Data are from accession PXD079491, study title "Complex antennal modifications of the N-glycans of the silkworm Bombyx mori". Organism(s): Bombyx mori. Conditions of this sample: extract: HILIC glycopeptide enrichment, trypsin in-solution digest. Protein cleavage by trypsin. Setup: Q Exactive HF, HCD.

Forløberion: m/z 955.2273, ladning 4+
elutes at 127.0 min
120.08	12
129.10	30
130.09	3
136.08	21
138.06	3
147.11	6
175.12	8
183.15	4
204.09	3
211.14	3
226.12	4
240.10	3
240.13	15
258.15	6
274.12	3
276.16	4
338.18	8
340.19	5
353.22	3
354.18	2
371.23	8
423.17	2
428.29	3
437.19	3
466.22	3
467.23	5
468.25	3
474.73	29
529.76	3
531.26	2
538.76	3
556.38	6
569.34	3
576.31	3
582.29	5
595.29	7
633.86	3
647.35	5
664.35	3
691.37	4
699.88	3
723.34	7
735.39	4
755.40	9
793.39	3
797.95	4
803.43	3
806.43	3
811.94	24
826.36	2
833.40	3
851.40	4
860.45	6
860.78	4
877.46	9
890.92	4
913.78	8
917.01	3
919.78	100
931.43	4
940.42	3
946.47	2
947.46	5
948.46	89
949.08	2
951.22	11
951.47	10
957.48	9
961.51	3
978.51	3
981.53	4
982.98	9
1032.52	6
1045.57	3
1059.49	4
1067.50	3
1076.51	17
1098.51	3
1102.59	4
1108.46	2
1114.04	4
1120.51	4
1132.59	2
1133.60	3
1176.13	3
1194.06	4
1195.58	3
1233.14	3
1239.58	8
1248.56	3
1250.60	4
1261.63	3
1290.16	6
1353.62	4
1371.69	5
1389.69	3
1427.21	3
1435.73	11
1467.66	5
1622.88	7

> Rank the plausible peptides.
{"KVSLKPEQQVEDQLPLEQNFNNYQPQQQEYR": "99%"}

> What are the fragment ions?
175.12 is y1, 338.18 is y2, 467.23 is y3, 595.29 is y4, 723.34 is y5, 851.40 is y6, 948.46 is y7, 474.73 is y7²⁺, 1076.51 is y8, 538.76 is y8²⁺, 1239.58 is y9, 1353.62 is y10, 1467.66 is y11, 1098.51 is y17²⁺, 428.29 is b4, 556.38 is b5, 569.34 is b10²⁺, 633.86 is b11²⁺, 691.37 is b12²⁺, 755.40 is b13²⁺, 1622.88 is b14, 811.94 is b14²⁺, 917.01 is b16²⁺, 981.53 is b17²⁺, 1045.57 is b18²⁺, 1102.59 is b19²⁺, 735.39 is b19³⁺, 1176.13 is b20²⁺, 1233.14 is b21²⁺, 1290.16 is b22²⁺, 1371.69 is b23²⁺, 1435.73 is b24²⁺, 957.48 is b24³⁺, 1032.52 is b26³⁺, 931.43 is y7-NH3, 466.22 is y7-NH3²⁺, 1059.49 is y8-NH3, 529.76 is y8-H2O²⁺, 211.14 is b2-NH3, 803.43 is b14-NH3²⁺, 1427.21 is b24-NH3²⁺, 226.12 is QP internal, 340.19 is PLE internal, 354.18 is QPQ internal, 468.25 is PLEQ internal, 582.29 is PEQQV internal, 120.08 is Imm-F, 136.08 is Imm-Y
Another precursor seems to contribute: EKLC[+57.0215]YVALDFEQEMQTAAASTSLEK (3+, m/z 954.80): 147.11 is y1, 258.15 is b2, 276.16 is y2, 371.23 is b3, 531.26 is b4, 664.35 is y6, 793.39 is b6, 806.43 is y8, 877.46 is y9, 978.51 is y10